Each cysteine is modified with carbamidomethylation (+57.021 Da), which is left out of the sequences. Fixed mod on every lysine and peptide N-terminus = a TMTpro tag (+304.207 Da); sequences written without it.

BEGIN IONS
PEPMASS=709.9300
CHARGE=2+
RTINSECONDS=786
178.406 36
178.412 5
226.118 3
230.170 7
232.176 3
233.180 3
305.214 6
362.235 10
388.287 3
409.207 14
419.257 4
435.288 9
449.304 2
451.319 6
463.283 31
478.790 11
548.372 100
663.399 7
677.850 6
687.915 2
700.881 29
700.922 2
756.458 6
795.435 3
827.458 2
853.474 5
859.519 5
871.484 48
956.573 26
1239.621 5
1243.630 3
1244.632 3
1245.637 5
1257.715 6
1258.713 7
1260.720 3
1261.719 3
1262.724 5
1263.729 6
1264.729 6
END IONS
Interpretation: GTPPVDPK - very high, 99%
Mass error: +2.0 ppm
Share of listed intensity explained: 64%
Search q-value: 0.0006
Protein match: Protein PRRC2A (PRRC2A, P48634)
Residues: 781-788
Species: Homo sapiens
Residues the ladder does not order: P4-V5
Assignments: 548.372: y2, 871.484: b6, 463.283: b2, 956.573: y6, 409.207: int(PPVD), 478.790: y6++, 362.235: b1, 435.288: a2, 663.399: y3, 451.319: y1, 756.458: b5, 305.214: tag ion, 859.519: y5, 853.474: b6-H2O, 700.922: precursor-H2O++

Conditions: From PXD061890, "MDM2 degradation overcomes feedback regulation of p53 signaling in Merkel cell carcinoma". The origin of the sample is Homo sapiens. For digestion, trypsin was used. Tandem mass spectra were obtained on Orbitrap Fusion Lumos by means of HCD fragmentation.